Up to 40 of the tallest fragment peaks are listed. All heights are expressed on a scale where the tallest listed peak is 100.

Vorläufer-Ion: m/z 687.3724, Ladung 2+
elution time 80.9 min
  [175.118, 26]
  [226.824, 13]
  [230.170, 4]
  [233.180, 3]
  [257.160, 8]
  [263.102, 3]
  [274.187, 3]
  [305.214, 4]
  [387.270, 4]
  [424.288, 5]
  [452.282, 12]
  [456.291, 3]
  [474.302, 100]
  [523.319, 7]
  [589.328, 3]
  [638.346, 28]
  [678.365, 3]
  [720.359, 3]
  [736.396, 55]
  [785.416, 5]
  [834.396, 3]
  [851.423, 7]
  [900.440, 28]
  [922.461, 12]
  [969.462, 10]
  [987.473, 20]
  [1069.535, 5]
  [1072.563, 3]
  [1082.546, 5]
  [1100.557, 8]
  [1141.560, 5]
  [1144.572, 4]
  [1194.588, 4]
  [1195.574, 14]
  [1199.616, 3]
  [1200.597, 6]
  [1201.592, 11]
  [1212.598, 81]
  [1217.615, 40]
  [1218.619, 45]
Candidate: [+304.2071]-FADFDSLVR
Match probability: 0.99
PTMs: a TMTpro tag on the N-terminus | Chemical formula: C57[13C]7H97N13[15N]2O18 | Matched intensity: 61% | Source protein: 3-hxdroxyacyl-CoA dehydrogenase (Bd2691, Q6MJS7) | Position in protein: 47-55 | Measured neutral mass: 1372.730 Da | Order not shown by the fragments: none
Marked peaks: {"175.118": "y1", "257.160": "y2-NH3", "263.102": "int. DF", "274.187": "y2", "305.214": "whole tag", "387.270": "y3", "424.288": "a1", "452.282": "b1", "456.291": "y4-H2O", "474.302": "y4", "523.319": "b2", "589.328": "y5", "638.346": "b3", "678.365": "prec-H2O++", "736.396": "y6", "785.416": "b4", "834.396": "y7-NH3", "851.423": "y7", "900.440": "b5", "922.461": "y8", "969.462": "b6-H2O", "987.473": "b6", "1072.563": "a7", "1082.546": "b7-H2O", "1100.557": "b7", "1199.616": "b8"}

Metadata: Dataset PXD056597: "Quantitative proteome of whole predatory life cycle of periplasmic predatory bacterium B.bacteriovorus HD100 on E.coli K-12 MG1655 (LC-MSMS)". The sample originates from Bdellovibrio bacteriovorus HD100. Conditions of this sample: strain: HD100 and K-12 MG1655; material: cell pellet; genotype: wild type; medium: Ca/HEPES buffer. enzyme=trypsin. MS used: Orbitrap Fusion Lumos.